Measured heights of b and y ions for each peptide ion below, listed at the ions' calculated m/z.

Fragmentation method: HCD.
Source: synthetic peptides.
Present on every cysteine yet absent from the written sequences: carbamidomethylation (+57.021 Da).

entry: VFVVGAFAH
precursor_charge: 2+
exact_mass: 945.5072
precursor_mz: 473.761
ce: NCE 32
mz_array: [156.077,227.114,247.144,346.213,374.182,445.219,502.241,601.309,700.378,847.446]
intensity_array: [66.02,30.00,100.00,15.00,12.00,7.00,45.00,50.00,39.99,7.00]
annotation: ["y1","y2","b2","b3","y3","y4","y5","y6","y7","y8"]

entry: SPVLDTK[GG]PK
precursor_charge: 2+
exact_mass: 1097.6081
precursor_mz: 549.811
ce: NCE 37
mz_array: [147.113,185.092,244.166,284.160,486.303,506.295,587.351,702.378,815.462,914.531]
intensity_array: [10.00,71.00,50.98,38.99,20.00,7.00,45.00,56.98,100.00,42.99]
annotation: ["y1","b2","y2","b3","y3","y8++","y4","y5","y6","y7"]

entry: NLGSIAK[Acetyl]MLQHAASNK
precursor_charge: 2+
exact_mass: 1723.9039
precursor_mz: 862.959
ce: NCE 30
mz_array: [147.113,228.134,261.156,285.156,348.188,372.188,419.225,490.262,556.309,620.827,627.321,677.369,720.885,726.414,749.396,755.379,805.938,857.455,868.464,999.504,1169.609,1235.656,1240.647,1306.694,1353.731,1377.731,1497.784]
intensity_array: [20.00,64.99,31.01,27.00,50.00,32.01,27.00,35.01,9.00,20.00,48.00,26.00,24.00,9.00,93.99,41.99,22.00,7.00,49.00,75.98,58.98,6.00,100.00,22.00,22.00,21.00,40.99]
annotation: ["y1","b2","y2","b3","y3","b4","y4","y5","b6","y11++","y6","y12++","y13++","b7","y14++","y7","y15++","b8","y8","y9","y10","b11","y11","b12","y12","b13","y14"]

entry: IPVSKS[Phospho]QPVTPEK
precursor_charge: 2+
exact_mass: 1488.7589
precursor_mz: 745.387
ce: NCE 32
mz_array: [147.113,211.144,276.155,310.213,373.208,397.245,474.256,525.340,590.784,670.377,688.845,798.436,965.434,1016.518,1117.565,1180.561,1279.629]
intensity_array: [21.00,27.00,10.00,11.00,100.00,8.00,28.00,18.01,9.00,30.00,68.99,8.00,9.00,6.00,4.00,14.00,9.00]
annotation: ["y1","b2","y2","b3","y3","b4","y4","b5","y10++","y6","y12++","y7","y8","b9","b10","y10","y11"]